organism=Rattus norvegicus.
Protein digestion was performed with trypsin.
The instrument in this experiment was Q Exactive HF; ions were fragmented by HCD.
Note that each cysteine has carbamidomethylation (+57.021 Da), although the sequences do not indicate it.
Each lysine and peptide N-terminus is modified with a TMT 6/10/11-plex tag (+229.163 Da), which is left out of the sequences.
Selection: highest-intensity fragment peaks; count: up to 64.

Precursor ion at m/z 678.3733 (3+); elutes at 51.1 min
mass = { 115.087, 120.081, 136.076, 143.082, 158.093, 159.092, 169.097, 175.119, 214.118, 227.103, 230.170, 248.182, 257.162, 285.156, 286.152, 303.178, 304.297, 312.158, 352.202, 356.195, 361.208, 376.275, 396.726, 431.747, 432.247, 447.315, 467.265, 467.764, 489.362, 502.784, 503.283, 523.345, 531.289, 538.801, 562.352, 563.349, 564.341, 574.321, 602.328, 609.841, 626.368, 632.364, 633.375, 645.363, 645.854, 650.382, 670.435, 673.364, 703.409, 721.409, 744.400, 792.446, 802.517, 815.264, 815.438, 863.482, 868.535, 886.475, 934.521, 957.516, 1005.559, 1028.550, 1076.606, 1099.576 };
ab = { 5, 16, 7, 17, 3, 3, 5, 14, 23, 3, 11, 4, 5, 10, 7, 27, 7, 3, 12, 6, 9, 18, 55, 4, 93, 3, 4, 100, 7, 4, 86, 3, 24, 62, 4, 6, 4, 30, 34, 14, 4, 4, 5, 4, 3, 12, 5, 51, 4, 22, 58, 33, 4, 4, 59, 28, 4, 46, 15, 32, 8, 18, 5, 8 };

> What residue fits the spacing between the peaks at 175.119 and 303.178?
The distance between the peaks is 128.059, which fits the residue mass of glutamine (Q), 128.059.

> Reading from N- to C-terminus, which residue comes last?
Arginine (R)

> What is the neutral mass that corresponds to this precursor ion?
2032.098 Da, found by subtracting 1.00728 from the m/z and multiplying the difference by 3.

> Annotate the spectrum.
115.087 = int AA-CO, 136.076 = Y immonium, 143.082 = int AA, 158.093 = y1-NH3, 175.119 = y1, 214.118 = int AAA, 230.170 = intact tag, 285.156 = int AAAA, 286.152 = y2-NH3, 303.178 = y2, 432.247 = b2-H2O, 531.289 = y4, 602.328 = y5, 632.364 = b4-H2O, 673.364 = y6, 721.409 = b5, 744.400 = y7, 792.446 = b6, 815.438 = y8, 863.482 = b7, 886.475 = y9, 934.521 = b8, 957.516 = y10, 1005.559 = b9, 1028.550 = y11

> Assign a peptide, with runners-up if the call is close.
YGLSAAAAAAAAAAAAVEQR, firm